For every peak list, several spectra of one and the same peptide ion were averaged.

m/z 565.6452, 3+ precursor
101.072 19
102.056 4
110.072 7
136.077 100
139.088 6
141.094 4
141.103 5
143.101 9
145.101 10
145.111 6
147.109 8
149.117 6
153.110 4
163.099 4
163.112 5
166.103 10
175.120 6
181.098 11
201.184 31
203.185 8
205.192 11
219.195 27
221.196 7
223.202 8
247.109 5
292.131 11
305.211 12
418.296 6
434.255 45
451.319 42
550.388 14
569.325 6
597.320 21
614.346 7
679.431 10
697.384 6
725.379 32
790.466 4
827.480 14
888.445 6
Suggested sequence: (+304.21)-EYQYQEVK(+304.21)
Est. probability: 0.99
Monoisotopic mass: 1693.9137 Da
Protein match: Threonine--tRNA ligase (thrS, P0A8M3)
Taxon: Escherichia coli
Order not shown by the fragments: none
Labelled peaks: imm(Y) at 136.077, b1 at 434.255, y1 at 451.319, b3 at 725.379, b2 at 597.320, imm(Q) at 101.072, y2 at 550.388, cleaved tag at 305.211, internal YQ at 292.131, y3 at 679.431, a2 at 569.325, a3 at 697.384, b4 at 888.445, imm(E) at 102.056, y4-NH3 at 790.466

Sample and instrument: The sample was prepared from Escherichia coli. Precursor fragmentation: HCD.